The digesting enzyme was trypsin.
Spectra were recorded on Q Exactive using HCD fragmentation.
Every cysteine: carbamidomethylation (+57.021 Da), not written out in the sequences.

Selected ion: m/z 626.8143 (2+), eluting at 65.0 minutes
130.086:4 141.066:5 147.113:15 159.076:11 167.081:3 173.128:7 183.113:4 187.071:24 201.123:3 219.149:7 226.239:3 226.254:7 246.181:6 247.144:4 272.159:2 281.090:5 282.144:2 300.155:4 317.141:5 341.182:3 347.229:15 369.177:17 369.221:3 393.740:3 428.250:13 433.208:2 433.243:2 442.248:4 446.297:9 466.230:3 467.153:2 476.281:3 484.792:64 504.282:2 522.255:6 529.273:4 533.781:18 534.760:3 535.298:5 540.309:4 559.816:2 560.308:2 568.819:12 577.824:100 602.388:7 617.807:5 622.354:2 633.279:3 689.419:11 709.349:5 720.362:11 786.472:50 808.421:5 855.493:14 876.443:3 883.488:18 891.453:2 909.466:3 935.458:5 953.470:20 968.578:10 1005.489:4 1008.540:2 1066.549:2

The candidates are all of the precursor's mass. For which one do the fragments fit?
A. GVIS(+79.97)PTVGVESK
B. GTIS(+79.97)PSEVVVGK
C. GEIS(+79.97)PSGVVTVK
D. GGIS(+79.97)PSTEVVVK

It is C, GEIS(+79.97)PSGVVTVK. Matched fragment ions of the b and y series: 1 for A, 3 for B, 14 for C and 2 for D.

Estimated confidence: 99%
Peaks accounted for: 130.086 [y1-NH3], 147.113 [y1], 159.076 [a2], 173.128 [internal VT-CO], 183.113 [internal VT-H2O], 187.071 [b2], 201.123 [internal VT], 246.181 [y2], 272.159 [a3], 281.090 [internal IS(+79.97)], 282.144 [b3-H2O], 300.155 [b3], 341.182 [internal PSGV], 347.229 [y3], 369.177 [b4-H3PO4], 393.740 [y8++], 428.250 [y9-H3PO4++], 446.297 [y4], 466.230 [b5-H3PO4], 467.153 [b4], 484.792 [y10-H3PO4++], 533.781 [y10++], 577.824 [p-H3PO4++], 602.388 [y6], 617.807 [p-H2O++], 689.419 [y7], 709.349 [b8-H3PO4], 786.472 [y8], 808.421 [b9-H3PO4], 855.493 [y9-H3PO4], 909.466 [b10-H3PO4], 935.458 [y9-H2O], 953.470 [y9], 968.578 [y10-H3PO4], 1008.540 [b11-H3PO4], 1066.549 [y10]